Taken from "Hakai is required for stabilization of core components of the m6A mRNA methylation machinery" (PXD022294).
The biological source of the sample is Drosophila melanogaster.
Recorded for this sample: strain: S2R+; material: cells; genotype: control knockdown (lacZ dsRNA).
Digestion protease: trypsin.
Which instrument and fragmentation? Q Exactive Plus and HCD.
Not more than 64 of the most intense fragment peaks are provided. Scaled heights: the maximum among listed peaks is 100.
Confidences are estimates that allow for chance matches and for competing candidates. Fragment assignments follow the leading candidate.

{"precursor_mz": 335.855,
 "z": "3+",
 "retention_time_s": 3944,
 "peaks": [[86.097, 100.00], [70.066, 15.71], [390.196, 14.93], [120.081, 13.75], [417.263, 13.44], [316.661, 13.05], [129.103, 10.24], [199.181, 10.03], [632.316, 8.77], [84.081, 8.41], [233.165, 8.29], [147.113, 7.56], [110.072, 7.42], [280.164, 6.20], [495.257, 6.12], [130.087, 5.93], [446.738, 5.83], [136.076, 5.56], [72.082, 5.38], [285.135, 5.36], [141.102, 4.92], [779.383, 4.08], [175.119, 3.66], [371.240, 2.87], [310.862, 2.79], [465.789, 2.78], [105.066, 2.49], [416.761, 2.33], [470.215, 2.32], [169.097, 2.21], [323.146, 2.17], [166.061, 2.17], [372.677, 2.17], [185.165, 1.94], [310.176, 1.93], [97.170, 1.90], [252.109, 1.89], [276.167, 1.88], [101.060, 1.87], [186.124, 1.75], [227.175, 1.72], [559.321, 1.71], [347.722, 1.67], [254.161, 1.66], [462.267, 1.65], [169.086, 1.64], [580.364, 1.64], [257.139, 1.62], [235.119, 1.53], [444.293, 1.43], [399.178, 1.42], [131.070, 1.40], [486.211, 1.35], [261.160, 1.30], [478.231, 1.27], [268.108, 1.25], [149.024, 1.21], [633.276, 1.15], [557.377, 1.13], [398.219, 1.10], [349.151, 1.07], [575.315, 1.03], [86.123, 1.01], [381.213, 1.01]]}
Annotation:
m/z 147.113: y1 +K
m/z 310.176: y2 +Y
m/z 381.213: y3 +A
m/z 495.257: y4 +N
m/z 632.316: y5 +H
m/z 316.661: y5^2+
m/z 779.383: y6 +F
m/z 390.196: y6^2+
m/z 446.738: y7^2+ +I
m/z 227.175: b2 +II
m/z 129.103: y1-18
m/z 130.087: y1-17
m/z 478.231: y4-17
m/z 199.181: a2
m/z 233.165: int. IF-28
m/z 252.109: int. HN
m/z 257.139: int. FH-28
m/z 261.160: int. IF
m/z 285.135: int. FH
m/z 323.146: int. HNA
m/z 349.151: int. NAY
m/z 398.219: int. IFH
m/z 399.178: int. FHN
m/z 470.215: int. FHNA
m/z 486.211: int. HNAY
m/z 84.081: Imm-K-17
m/z 86.097: Imm-L/I
m/z 110.072: Imm-H
m/z 120.081: Imm-F
m/z 136.076: Imm-Y
Likeliest peptide: IIFHNAYK [99%]
Modifications: none | Calculated monoisotopic mass: 1004.5444 Da | Intensity explained: 72% | Bond coverage: 7 of 7 | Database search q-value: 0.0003 | Protein: V-type proton ATPase subunit a (Vha100-1, Q9XZ10) | Organism: Drosophila melanogaster | Stretches of unproven order: none